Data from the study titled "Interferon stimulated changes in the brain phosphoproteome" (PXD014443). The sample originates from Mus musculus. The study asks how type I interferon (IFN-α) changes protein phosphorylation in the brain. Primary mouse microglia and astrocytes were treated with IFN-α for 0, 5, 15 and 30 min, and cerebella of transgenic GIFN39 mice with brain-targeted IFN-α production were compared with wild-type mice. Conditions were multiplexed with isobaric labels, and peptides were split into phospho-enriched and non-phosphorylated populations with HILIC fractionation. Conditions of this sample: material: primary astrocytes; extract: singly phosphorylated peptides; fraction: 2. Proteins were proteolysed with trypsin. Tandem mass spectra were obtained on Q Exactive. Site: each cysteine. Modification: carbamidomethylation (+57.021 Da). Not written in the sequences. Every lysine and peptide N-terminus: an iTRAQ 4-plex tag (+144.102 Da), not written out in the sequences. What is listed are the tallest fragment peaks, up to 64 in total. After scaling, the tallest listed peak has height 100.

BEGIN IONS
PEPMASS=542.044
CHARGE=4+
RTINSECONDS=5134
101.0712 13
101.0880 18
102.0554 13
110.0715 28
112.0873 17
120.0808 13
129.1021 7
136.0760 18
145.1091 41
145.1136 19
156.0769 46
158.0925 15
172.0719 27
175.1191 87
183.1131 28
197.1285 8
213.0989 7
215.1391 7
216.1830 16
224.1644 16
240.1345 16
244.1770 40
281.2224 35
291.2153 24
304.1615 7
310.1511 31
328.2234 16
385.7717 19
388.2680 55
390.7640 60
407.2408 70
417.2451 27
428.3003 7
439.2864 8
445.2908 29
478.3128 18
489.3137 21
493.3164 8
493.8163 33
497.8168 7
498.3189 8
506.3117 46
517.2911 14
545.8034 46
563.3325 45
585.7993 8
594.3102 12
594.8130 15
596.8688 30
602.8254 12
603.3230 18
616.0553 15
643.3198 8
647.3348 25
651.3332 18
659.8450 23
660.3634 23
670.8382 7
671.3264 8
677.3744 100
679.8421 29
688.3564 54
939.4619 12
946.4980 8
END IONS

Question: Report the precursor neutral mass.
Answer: Neutral mass: 2164.147 Da; formula: (m/z − 1.00728) × 4.

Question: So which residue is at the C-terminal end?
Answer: That is arginine (R).

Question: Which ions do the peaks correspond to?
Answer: y1 +R 175.12 | y2 +E 304.16 | y3 +L 417.25 | y5 +TE 647.33 | y7++ +NK 517.29 | y8++ +G 545.80 | y9++ +N 602.83 | y10++ +N 659.85 | y11++ +G 688.36 | b1 +V 244.18 | b2 +Y 407.24 | b3 +V 506.31 | b4 +G 563.33 | b5 +N 677.37 | y1-NH3 158.09 | y9-NH3++ 594.31 | y10-NH3++ 651.33 | y11-NH3++ 679.84 | a1 216.18 | a3 478.31 | int(GN) 172.07 | immonium E 102.06 | immonium R-NH3 112.09 | immonium Y 136.08 | tag ion 145.11 | y9-NH3++ 13C 594.81

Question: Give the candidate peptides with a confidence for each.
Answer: VYVGNLGNNGNKTELER
Confidence in the match: almost certain

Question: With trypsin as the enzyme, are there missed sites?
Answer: 1 missed, following K12.

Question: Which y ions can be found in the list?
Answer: y1, y2, y3, y5, y7, y8, y9, y10 and y11.